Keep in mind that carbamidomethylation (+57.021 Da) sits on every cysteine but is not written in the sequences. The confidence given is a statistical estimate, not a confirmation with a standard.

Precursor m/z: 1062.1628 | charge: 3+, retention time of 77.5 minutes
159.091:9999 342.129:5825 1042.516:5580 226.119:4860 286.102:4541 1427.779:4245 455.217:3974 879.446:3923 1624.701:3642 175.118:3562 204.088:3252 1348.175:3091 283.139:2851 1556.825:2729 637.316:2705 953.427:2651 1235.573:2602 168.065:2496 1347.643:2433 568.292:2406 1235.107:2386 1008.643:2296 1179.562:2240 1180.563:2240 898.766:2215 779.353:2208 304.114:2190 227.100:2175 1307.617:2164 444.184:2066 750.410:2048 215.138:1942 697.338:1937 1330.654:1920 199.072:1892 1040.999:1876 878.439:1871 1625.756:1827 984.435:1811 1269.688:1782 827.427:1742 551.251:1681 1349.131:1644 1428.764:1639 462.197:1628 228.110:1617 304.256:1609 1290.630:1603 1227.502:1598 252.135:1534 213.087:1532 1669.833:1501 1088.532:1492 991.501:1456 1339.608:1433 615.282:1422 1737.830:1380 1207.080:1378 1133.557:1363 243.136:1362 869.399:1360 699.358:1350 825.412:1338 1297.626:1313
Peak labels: 159.091 immonium W | 1042.516 y_8 | 286.102 b_3-H2O | 879.446 y_7 | 175.118 y_1 | 283.139 int(PQG) | 637.316 y_5 | 1235.573 y_21^2 | 1179.562 y_9 | 1180.563 y_9 iso1 | 304.114 b_3 | 1307.617 y_10 | 750.410 y_6 | 199.072 b_2-H2O | 1040.999 y_17^2 | 1290.630 y_10-NH3 | 1339.608 y_23-NH3^2 | 615.282 int(PQGFGQ) | 1737.830 y_14 | 1207.080 y_20^2 | 1133.557 y_19^2 | 869.399 y_14^2
Peptide call: ESSWPQGFGQLTQ[Deamidated]LGMEQHYELGEYIR [more likely than not, 70%]; ESSWPQGFGQLTQLGMEQHYELGEYIR selected as M+1 [less likely, 5%]; ESSWPQGFGQ[Deamidated]LTQLGMEQHYELGEYIR [less likely, 5%]; other [less likely, 20%]
Source protein: Prostatic acid phosphatase (ACP3, P15309)
Organism: Homo sapiens

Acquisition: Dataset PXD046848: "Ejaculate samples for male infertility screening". The sample was sourced from Homo sapiens. Experimental condition: material: seminal plasma; clinical group: healthy normozoospermic fertile. Digestion: trypsin. Spectra were acquired on Q Exactive HF.